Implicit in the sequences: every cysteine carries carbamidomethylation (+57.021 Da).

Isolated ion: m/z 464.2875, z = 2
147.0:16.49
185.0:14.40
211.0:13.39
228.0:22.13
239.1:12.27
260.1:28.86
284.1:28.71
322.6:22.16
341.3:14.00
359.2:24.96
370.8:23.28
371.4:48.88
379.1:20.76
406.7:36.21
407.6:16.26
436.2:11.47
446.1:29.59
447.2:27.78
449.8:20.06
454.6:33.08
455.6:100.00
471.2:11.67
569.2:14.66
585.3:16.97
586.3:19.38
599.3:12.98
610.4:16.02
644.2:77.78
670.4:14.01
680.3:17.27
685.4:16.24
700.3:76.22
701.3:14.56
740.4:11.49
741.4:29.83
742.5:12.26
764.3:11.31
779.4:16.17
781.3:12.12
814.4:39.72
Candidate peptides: {"INNNIVLK": 0.99}
Modified residues: none
Formula: C41H74N12O12
Theoretical neutral mass: 926.5549 Da
Matched intensity: 41%
Bonds covered: 6 of 7
Order not shown by the fragments: N4-I5
Interpreted peaks:
147.0 y1
260.1 y2
359.2 y3
586.3 y5
700.3 y6
814.4 y7
228.0 b2
569.2 b5
781.3 b7
341.3 y3-H2O
211.0 b2-NH3
764.3 b7-NH3
455.6 precursor-H2O++
701.3 y6 13C

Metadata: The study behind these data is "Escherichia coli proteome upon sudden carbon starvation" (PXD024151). Sample from Escherichia coli. Recorded for this sample: material: cells. The sample was digested using trypsin. Measured on LTQ Orbitrap Elite (CID). MS2 resolution: low (0.5 m/z tolerance).